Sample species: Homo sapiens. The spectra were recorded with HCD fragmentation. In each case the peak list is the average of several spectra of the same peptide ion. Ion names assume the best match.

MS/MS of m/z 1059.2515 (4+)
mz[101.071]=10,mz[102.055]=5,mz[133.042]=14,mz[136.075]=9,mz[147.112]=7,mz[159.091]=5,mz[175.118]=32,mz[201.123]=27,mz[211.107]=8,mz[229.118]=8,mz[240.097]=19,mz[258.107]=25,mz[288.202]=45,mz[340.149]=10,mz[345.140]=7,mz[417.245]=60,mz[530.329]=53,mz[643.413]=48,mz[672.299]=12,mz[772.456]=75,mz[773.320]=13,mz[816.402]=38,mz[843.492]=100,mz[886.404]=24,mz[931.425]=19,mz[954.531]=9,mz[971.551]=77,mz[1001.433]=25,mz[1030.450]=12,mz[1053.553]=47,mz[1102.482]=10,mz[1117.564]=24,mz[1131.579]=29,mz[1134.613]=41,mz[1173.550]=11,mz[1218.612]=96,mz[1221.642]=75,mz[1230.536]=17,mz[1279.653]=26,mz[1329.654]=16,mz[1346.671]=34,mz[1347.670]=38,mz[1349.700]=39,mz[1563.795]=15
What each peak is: 175.118: y1, 288.202: y2, 417.245: y3, 530.329: y4, 643.413: y5, 772.456: y6, 843.492: y7, 971.551: y8, 1131.579: y9, 1218.612: y10, 1346.671: y11, 773.320: b6, 886.404: b7, 1001.433: b8, 1102.482: b9, 1230.536: b10, 954.531: y8-NH3, 1329.654: y11-NH3, 201.123: internal LD-CO, 229.118: internal LD, 240.097: internal EQ-H2O, 258.107: internal EQ, 345.140: internal DTQ, 101.071: Imm-Q, 102.055: Imm-E, 133.042: Imm-C(cam), 159.091: Imm-W, 1347.670: y11 iso1
Sequences that fit:
1) RDAEDWLDTQSEELNQQVVSSSEQLQSC(cam)QAEIIELR, 90%
Modifications: carbamidomethylation on C28
Molecular formula: C175H281N51O69S
Cleavages seen: 16 of 35
Protein match: Keratin, type I cuticular Ha5 (KRT35, Q92764)
Protein positions: 282-317
Taxon: Homo sapiens